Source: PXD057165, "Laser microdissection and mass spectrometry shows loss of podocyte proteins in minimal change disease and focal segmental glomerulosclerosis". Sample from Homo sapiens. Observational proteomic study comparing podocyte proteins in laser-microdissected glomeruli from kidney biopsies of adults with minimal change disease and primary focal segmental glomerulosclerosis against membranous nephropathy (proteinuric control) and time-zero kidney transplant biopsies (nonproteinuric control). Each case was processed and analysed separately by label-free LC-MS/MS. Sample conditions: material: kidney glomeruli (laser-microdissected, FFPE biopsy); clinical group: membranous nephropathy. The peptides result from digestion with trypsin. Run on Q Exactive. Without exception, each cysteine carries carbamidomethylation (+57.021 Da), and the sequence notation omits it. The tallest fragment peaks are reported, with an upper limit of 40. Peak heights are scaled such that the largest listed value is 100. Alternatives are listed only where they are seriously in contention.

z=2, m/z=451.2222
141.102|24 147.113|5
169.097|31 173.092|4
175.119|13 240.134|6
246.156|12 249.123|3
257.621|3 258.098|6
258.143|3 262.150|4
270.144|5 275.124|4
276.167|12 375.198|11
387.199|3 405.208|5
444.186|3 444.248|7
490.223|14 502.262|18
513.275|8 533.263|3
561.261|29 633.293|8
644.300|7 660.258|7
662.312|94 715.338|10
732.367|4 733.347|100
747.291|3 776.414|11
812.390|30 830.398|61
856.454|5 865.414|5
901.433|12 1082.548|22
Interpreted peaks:
- y_1 +R, 175.119
- y_2 +A, 246.156
- y_3 +E, 375.198
- y_4 +D, 490.223
- y_5 +A, 561.261
- y_6 +T, 662.312
- y_7 +A, 733.347
- y_8 +P, 830.398
- b_2 +AP, 169.097
- b_3 +A, 240.134
- y_6-18, 644.300
- y_7-18, 715.338
- y_8-18, 812.390
- a_2, 141.102
- parent, 901.433
- AT internal, 173.092
- PAT internal, 270.144
Possible peptides:
1) APATADEAR, probability 99%
Modified residues: none; Elemental formula: C36H60N12O15; Monoisotopic mass: 900.4301 Da; Precursor error: -0.3 ppm; Intensity explained: 75%; Bonds covered: 8 of 8; Source protein: Solute carrier organic anion transporter family member 2A1 (SLCO2A1, Q92959); Protein's organism: Homo sapiens